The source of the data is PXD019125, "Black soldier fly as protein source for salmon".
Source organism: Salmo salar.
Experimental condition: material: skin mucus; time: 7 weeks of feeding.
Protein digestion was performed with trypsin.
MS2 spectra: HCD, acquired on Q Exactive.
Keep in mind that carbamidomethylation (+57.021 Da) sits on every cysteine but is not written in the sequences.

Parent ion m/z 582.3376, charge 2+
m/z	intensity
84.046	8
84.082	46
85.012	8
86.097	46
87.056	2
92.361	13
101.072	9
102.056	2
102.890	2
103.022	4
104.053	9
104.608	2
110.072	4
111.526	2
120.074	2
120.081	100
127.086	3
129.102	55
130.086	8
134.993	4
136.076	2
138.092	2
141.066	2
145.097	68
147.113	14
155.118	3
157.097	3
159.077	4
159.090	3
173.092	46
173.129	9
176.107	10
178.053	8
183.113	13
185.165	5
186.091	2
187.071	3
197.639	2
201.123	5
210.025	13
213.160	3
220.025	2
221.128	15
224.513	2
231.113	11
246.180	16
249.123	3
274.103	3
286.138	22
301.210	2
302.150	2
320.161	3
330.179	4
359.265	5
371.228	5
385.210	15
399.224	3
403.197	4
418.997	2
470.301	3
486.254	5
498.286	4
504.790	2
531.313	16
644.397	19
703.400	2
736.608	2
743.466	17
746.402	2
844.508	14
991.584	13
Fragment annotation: 120.08 imm F | 145.10 a2+ | 129.10 y1-H2O+ | 173.09 b2+ | 86.10 imm L/I | 84.08 imm K-NH3 | 286.14 int(LGD) | 644.40 y6+ | 743.47 y7+ | 246.18 y2+ | 531.31 y5+ | 221.13 int(FT-CO) | 385.21 int(VLGD) | 147.11 y1+ | 844.51 y8+ | 991.58 y9+ | 183.11 int(TV-H2O) | 231.11 int(FT-H2O) | 173.13 int(TV-CO) | 130.09 y1-NH3+ | 359.27 y3+ | 201.12 int(TV) | 371.23 int(TVLG) | 185.17 int(VL-CO) | 403.20 b4-H2O+ | 320.16 b3+ | 249.12 int(FT) | 399.22 int(LGDI) | 213.16 int(VL) | 302.15 b3-H2O+
Matches: {"TAFTVLGDIVK": 0.99}
Mods: none
Precursor mass error: +0.7 ppm
Share of listed intensity explained: 78%
Backbone bonds with an ion: 8 of 10
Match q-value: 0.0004
Order not shown by the fragments: T1-A2, G7-D8